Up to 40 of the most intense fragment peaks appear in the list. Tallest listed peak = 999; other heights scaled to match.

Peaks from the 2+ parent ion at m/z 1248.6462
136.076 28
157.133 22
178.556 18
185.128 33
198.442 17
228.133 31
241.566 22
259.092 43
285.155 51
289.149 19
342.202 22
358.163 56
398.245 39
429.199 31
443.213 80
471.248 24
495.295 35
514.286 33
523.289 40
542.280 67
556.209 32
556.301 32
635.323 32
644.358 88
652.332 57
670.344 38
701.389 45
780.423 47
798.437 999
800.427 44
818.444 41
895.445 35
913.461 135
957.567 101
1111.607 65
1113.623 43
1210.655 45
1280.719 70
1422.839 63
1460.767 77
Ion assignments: 644.358 = y(6) | 701.389 = y(7) | 798.437 = y(8) | 913.461 = y(9) | 1111.607 = y(11) | 556.301 = y(11)²⁺ | 1210.655 = y(12) | 1460.767 = y(14) | 185.128 = b(2) | 443.213 = b(4) | 542.280 = b(5) | 818.444 = b(7) | 780.423 = y(8)-H2O | 895.445 = y(9)-H2O | 800.427 = b(7)-H2O | 157.133 = a(2) | 514.286 = a(5) | 259.092 = internal EE | 342.202 = internal EVI | 523.289 = internal VIYF | 136.076 = Imm-Y
Sequence: ALEEVIYFASYVVVDPGPTGLEK
Probability correct: 99%
Not ruled out: none
PTMs: none
Monoisotopic mass: 2495.2836 Da
Precursor error: -2.3 ppm
Share of listed intensity explained: 72%
Stretches of unproven order: A1-L2, I6-Y7, F8-A9, S10-Y11, P18-K23

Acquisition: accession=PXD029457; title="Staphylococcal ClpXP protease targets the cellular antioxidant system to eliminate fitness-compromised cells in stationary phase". The biological material was derived from Staphylococcus aureus. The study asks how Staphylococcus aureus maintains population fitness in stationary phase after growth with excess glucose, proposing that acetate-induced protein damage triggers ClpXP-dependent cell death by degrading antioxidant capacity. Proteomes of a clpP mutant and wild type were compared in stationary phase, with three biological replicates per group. The peptides result from digestion with trypsin. The instrument was Orbitrap Fusion Lumos.